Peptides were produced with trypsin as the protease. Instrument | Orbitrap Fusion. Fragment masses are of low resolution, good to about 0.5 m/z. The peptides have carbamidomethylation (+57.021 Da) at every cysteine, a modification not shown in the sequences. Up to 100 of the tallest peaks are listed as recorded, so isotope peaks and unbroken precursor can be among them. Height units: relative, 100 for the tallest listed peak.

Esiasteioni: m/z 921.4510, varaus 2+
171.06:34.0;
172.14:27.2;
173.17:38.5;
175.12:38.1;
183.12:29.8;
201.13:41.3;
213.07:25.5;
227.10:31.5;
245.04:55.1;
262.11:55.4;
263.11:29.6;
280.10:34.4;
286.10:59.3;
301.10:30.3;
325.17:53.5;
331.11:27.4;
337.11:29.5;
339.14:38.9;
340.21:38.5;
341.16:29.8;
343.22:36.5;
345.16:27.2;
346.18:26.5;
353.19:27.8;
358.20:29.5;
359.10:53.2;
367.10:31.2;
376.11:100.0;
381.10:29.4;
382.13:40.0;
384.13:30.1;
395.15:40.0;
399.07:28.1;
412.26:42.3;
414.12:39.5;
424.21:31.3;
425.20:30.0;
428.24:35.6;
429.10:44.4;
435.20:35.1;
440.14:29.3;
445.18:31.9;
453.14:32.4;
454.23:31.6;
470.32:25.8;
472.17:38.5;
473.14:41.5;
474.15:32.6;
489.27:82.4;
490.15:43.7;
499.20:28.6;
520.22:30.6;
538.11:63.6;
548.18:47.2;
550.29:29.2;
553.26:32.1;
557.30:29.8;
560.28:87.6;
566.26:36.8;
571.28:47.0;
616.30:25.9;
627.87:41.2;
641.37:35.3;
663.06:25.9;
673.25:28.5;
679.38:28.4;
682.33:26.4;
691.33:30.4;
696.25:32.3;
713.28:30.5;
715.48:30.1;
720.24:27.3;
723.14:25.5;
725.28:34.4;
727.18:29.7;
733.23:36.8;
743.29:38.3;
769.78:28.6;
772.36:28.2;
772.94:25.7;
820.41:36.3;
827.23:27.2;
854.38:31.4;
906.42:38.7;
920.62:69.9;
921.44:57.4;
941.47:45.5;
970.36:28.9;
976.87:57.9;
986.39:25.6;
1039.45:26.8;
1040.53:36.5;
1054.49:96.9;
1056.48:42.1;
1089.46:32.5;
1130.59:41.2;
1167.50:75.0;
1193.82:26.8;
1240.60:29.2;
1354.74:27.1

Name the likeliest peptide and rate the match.
ATMANWLLSYMAINDK [very strong, 99%]

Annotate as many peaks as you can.
y_2 262.11 | y_3 376.11 | y_4 489.27 | y_5 560.28 | y_6 691.33 | y_7 854.38 | y_8 941.47 | y_9 1054.49 | y_10 1167.50 | y_13^2 769.78 | b_2 173.17 | y_6-H2O 673.25 | b_3-H2O 286.10 | b_9-H2O 970.36 | y_3-H2O or b_4-NH3 358.20 | b_5-NH3 or y_4-NH3 472.17

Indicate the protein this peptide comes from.
DUF1823 domain-containing protein (Tery_2882, Q110M0), residues 107 to 122.

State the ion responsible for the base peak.
That peak, m/z 376.11, is y_3: the last 3 residues (NDK), charge 1+.

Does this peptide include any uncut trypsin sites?
Zero missed sites.

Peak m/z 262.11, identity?
The identity of the m/z 262.11 peak is y_2: the last 2 residues (DK), charge 1+.